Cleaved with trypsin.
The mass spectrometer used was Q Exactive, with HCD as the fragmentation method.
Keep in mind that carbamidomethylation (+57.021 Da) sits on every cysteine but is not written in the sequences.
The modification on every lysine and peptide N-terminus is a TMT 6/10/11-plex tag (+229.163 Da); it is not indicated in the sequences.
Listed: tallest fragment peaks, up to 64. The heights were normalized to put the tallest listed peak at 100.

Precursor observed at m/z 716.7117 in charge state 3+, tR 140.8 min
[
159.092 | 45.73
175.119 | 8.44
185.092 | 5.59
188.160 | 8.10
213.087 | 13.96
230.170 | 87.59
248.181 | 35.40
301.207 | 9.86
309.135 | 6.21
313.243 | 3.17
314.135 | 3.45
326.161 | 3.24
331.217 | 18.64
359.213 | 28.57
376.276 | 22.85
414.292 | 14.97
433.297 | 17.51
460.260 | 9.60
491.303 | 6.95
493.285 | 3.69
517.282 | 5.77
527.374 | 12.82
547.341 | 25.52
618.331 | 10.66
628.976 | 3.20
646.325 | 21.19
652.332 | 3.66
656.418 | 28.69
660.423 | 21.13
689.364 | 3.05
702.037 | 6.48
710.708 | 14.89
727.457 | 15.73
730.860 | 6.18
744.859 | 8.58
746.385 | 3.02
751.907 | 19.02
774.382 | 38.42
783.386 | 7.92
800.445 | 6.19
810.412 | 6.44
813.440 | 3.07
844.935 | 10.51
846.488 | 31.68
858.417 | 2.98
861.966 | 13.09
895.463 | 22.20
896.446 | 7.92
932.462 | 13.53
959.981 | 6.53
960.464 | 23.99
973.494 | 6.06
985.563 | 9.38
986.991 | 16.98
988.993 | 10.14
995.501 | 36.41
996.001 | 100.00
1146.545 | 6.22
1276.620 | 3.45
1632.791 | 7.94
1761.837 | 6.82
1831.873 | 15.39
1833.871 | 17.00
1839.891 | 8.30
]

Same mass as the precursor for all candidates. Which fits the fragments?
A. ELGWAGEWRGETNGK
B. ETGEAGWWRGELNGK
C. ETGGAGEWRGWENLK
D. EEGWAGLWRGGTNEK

B, namely ETGEAGWWRGELNGK.

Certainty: 99%
Peaks accounted for: {"y(1)": 376.276, "y(2)": 433.297, "y(3)": 547.341, "y(4)": 660.423, "y(6)": 846.488, "y(11)²⁺": 751.907, "y(13)²⁺": 844.935, "y(14)²⁺": 895.463, "b(1)": 359.213, "b(2)": 460.260, "b(3)": 517.282, "b(4)": 646.325, "b(6)": 774.382, "b(7)": 960.464, "b(8)": 1146.545, "b(11)²⁺": 744.859, "b(13)²⁺": 858.417, "y(7)-NH3": 985.563, "y(7)-NH3²⁺": 493.285, "a(1)": 331.217, "a(4)": 618.331, "a(6)": 746.385, "a(7)": 932.462, "precursor-H2O³⁺": 710.708, "imm(W)": 159.092, "whole tag": 230.170}